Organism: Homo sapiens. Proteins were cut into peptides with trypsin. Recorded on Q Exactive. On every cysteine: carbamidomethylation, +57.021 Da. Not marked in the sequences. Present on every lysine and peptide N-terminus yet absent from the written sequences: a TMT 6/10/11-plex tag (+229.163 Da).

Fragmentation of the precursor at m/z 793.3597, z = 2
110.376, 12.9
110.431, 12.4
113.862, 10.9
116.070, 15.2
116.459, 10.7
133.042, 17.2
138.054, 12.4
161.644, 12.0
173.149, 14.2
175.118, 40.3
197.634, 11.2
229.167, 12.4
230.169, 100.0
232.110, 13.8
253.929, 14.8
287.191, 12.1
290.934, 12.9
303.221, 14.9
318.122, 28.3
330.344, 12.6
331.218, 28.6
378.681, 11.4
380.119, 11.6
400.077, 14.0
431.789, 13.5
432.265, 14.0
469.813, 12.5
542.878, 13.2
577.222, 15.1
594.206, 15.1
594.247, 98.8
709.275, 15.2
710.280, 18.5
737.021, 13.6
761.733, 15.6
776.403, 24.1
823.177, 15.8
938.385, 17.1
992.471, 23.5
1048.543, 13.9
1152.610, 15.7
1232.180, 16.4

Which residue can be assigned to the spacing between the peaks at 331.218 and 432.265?
The separation is 101.047, consistent with threonine (T) at residue mass 101.048.

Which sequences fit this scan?
TTSEGATN[Deamidated]CVCR
ID confidence: 0.99

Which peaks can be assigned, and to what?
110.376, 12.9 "unknown"
110.431, 12.4 "unknown"
113.862, 10.9 "unknown"
116.070, 15.2 "unknown"
116.459, 10.7 "unknown"
133.042, 17.2 "imm(C(cam))"
138.054, 12.4 "unknown"
161.644, 12.0 "unknown"
173.149, 14.2 "unknown"
175.118, 40.3 "y1+"
197.634, 11.2 "unknown"
229.167, 12.4 "unknown"
230.169, 100.0 "intact tag"
232.110, 13.8 "unknown"
253.929, 14.8 "unknown"
287.191, 12.1 "unknown"
290.934, 12.9 "unknown"
303.221, 14.9 "a1+"
318.122, 28.3 "y2-NH3+"
330.344, 12.6 "unknown"
331.218, 28.6 "b1+"
378.681, 11.4 "unknown"
380.119, 11.6 "unknown"
400.077, 14.0 "unknown"
431.789, 13.5 "unknown"
432.265, 14.0 "b2+"
469.813, 12.5 "unknown"
542.878, 13.2 "unknown"
577.222, 15.1 "y4-NH3+"
594.206, 15.1 "unknown"
594.247, 98.8 "y4+"
709.275, 15.2 "y5+"
710.280, 18.5 "unknown"
737.021, 13.6 "unknown"
761.733, 15.6 "unknown"
776.403, 24.1 "b6+"
823.177, 15.8 "unknown"
938.385, 17.1 "y8+"
992.471, 23.5 "b8+"
1048.543, 13.9 "unknown"
1152.610, 15.7 "unknown"
1232.180, 16.4 "unknown"

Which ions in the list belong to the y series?
y1, y4, y5 and y8.

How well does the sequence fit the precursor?
A theoretical m/z of 793.3610 puts the error at -1.7 ppm.